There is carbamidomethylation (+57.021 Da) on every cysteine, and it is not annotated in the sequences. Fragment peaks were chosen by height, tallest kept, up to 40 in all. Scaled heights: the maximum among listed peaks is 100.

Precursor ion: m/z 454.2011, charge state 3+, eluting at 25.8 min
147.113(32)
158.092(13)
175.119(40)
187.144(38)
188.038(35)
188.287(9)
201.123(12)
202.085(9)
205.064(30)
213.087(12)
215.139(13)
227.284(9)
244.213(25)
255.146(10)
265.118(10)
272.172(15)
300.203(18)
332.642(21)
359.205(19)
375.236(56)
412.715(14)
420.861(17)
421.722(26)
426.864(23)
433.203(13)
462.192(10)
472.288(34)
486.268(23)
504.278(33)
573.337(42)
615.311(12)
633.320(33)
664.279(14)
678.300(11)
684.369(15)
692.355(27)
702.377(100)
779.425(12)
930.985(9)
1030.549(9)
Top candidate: CKYEM(ox)EETVR, probability 90%
Precursor mass error: +1.2 ppm; Protein's organism: Entamoeba histolytica; Observed mass: 1359.581 Da
Fragment matches:
mz,ion
158.092,y1-NH3
175.119,y1
375.236,y3
486.268,y4-H2O
504.278,y4
615.311,y5-H2O
633.320,y5
664.279,b5-CH4SO
Likely interfering peptide: GM(ox)ETLSPR (2+), giving b2 205.064, y2 272.172, y3 359.205, y4 472.288, y5 573.337, y6 702.377

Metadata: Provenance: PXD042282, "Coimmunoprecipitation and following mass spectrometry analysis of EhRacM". The biological material was derived from Entamoeba histolytica HM-1:IMSS. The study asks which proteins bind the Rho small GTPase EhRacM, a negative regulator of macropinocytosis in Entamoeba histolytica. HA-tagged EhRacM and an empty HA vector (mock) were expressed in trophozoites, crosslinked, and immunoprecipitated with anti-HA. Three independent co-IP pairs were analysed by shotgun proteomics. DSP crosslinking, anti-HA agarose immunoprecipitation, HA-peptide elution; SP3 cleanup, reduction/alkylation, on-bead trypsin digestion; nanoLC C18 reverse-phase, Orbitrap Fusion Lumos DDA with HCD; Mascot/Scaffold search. Sample conditions: strain: HM-1:IMSS; material: trophozoites; genotype: HA-EhRacM overexpression; treatment: DSP crosslinking; medium: BIS medium; extract: anti-HA co-immunoprecipitation eluate. The digestion used trypsin. The instrument in this experiment was Orbitrap Fusion Lumos.